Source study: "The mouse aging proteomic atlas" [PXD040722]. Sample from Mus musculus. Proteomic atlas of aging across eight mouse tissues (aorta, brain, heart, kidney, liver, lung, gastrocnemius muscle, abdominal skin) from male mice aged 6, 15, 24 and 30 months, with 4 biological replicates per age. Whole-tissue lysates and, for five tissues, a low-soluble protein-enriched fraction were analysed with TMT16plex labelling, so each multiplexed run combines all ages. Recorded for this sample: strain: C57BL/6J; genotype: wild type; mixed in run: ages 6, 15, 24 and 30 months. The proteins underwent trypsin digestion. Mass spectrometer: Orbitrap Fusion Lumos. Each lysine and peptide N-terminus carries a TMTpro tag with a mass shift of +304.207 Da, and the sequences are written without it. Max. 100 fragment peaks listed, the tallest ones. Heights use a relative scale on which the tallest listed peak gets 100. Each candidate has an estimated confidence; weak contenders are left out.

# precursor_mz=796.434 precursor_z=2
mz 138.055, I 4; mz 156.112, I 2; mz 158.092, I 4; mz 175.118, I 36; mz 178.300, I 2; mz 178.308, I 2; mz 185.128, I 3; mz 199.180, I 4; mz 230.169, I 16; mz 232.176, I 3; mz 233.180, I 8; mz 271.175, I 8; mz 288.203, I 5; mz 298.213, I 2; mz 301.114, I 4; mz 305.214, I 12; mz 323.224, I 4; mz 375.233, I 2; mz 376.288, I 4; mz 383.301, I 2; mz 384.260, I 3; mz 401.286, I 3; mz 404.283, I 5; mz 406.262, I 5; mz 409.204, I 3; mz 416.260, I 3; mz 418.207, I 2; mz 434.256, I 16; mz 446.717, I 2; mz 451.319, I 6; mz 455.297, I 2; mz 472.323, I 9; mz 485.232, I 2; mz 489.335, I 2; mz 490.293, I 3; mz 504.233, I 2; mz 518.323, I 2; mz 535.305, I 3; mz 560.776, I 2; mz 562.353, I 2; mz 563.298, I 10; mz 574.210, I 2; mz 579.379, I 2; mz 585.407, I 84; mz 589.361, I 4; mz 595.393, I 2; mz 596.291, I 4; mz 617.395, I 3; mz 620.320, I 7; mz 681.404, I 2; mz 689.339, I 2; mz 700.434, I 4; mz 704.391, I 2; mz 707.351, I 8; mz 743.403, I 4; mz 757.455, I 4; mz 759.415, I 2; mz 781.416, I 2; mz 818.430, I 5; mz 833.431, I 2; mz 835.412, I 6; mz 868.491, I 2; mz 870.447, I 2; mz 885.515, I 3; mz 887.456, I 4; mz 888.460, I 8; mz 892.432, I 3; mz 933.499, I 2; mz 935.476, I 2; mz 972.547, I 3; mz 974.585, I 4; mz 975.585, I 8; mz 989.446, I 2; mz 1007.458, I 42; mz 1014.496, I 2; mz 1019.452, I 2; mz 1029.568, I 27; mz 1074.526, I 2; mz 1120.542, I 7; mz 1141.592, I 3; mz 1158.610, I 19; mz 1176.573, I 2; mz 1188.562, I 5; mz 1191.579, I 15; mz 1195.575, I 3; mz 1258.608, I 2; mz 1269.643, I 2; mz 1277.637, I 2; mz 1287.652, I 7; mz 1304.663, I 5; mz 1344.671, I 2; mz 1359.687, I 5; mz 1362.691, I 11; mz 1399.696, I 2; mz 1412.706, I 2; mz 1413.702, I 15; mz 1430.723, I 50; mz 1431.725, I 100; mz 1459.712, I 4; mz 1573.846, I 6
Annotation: {"158.092": "y1-NH3", "175.118": "y1", "185.128": "int. IA", "271.175": "y2-NH3", "288.203": "y2", "298.213": "int. IAL", "301.114": "int. QGD", "305.214": "tag ion", "384.260": "y3-NH3", "401.286": "y3", "406.262": "a1", "434.256": "b1", "455.297": "y4-NH3", "472.323": "y4", "535.305": "a2", "563.298": "b2", "585.407": "y5", "620.320": "b3", "689.339": "b4-H2O", "700.434": "y6", "707.351": "b4", "757.455": "y7", "835.412": "b5", "868.491": "y8-NH3", "885.515": "y8", "892.432": "b6", "972.547": "y9", "989.446": "b7-H2O", "1007.458": "b7", "1029.568": "y10", "1120.542": "b8", "1141.592": "y11-NH3", "1158.610": "y11", "1191.579": "b9", "1304.663": "b10"}
Leading candidate: EEGSQGDIALIR (prob. 99%)
Modified residues: only the fixed ones
Elemental formula: C61[13C]7H115N17[15N]2O24
Share of listed intensity explained: 50%
Source protein: Peptidase S1 domain-containing protein (Prss8, Q8BJV6)
Location: 129-140
Protein's organism: Mus musculus
Residues whose order the peaks leave open: none